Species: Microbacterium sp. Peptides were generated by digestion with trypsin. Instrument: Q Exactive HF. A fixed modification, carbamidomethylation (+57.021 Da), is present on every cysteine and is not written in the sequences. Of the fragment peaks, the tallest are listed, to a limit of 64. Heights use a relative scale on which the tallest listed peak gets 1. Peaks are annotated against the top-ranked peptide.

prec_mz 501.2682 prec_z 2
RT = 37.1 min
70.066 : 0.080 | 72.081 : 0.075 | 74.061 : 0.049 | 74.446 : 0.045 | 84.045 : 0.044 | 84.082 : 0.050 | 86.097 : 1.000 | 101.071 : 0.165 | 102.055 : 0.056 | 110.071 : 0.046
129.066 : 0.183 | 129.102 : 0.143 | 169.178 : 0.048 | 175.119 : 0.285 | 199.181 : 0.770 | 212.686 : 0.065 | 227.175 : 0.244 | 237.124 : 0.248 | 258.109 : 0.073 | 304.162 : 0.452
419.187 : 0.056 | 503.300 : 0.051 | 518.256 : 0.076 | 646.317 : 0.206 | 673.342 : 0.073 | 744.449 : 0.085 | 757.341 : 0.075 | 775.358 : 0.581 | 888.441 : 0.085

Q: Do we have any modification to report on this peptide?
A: No modification to report.

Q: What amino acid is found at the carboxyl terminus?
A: Arginine (R)

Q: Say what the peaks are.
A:
175.119 → y1
304.162 → y2
419.187 → y3
518.256 → y4
646.317 → y5
775.358 → y6
888.441 → y7
227.175 → b2
757.341 → y6-H2O
199.181 → a2
258.109 → int. EQ
72.081 → V immonium
84.045 → E-H2O immonium
86.097 → L/I immonium
101.071 → Q immonium
102.055 → E immonium

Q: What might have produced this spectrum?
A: LLEQVDER
Est. probability: 0.99
Other candidates: n/a

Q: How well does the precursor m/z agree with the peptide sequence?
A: The theoretical m/z is 501.2667, which gives an error of +2.9 ppm.

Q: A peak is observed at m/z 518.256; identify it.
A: That peak, m/z 518.256, is y4: the last 4 residues (VDER), charge 1+.

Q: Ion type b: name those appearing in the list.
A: b2.